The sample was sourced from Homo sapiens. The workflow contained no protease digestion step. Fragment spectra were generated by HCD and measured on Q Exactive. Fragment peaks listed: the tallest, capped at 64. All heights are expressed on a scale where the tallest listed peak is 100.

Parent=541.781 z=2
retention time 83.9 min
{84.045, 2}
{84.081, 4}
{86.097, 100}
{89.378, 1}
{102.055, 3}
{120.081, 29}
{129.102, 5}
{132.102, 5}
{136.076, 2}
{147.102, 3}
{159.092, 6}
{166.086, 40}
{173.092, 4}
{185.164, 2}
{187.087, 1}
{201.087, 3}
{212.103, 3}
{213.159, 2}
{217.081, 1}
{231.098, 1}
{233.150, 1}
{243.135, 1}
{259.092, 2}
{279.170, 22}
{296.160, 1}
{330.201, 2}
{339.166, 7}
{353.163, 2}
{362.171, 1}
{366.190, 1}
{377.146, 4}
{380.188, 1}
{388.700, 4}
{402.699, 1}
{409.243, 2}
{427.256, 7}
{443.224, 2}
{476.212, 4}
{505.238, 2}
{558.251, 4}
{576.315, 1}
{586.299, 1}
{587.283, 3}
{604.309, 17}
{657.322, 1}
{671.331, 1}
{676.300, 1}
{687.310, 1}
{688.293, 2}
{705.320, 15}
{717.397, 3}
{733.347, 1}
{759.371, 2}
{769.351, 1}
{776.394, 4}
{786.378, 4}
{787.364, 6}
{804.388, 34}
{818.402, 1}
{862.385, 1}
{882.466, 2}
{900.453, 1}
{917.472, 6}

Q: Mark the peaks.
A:
- 166.086: y1 +F
- 279.170: y2 +I
- 882.466: y7
- 201.087: b2 +AE
- 443.224: b4 +KN
- 558.251: b5 +D
- 705.320: b6 +F
- 353.163: b6 2+
- 804.388: b7 +V
- 402.699: b7 2+
- 917.472: b8 +I
- 687.310: b6-H2O
- 688.293: b6-NH3
- 786.378: b7-H2O
- 787.364: b7-NH3
- 900.453: b8-NH3
- 173.092: a2
- 776.394: a7
- 185.164: int(VI-CO)
- 213.159: int(VI)
- 362.171: int(DFV)
- 377.146: int(NDF)
- 476.212: int(NDFV)
- 505.238: int(KNDF)
- 84.045: immonium E-H2O
- 84.081: immonium K-NH3
- 86.097: immonium L/I
- 102.055: immonium E
- 120.081: immonium F

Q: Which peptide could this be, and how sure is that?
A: AEKNDFVIF [99%]

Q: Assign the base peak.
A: Identity of m/z 86.097: immonium L/I - the immonium ion of leucine or isoleucine.